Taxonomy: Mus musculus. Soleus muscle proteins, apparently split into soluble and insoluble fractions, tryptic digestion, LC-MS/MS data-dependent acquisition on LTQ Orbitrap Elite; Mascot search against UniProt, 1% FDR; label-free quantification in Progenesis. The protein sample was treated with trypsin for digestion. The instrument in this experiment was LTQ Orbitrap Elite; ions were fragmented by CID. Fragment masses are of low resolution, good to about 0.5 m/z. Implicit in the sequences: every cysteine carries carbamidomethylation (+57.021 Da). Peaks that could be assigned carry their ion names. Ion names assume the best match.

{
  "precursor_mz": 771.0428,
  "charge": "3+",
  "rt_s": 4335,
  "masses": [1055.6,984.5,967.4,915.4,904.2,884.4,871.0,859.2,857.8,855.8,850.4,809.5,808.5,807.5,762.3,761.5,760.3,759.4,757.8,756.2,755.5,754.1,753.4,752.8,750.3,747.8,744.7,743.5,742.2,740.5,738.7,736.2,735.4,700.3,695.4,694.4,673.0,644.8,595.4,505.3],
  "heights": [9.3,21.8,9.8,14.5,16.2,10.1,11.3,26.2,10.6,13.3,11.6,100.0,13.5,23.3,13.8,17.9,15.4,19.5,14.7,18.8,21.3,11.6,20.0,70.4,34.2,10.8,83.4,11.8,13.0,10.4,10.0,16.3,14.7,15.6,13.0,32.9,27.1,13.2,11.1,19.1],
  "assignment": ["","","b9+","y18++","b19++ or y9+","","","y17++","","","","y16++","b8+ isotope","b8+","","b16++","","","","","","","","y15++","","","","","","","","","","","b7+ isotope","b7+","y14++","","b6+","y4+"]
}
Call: SPPTVLVICGPGNN[Deamidated]GGDGLVCAR
Est. probability: 35%
Other contenders: SPPTVLVICGPGN[Deamidated]NGGDGLVCAR (5%)
Localization is not certain.
Precursor neutral mass: 2310.107 Da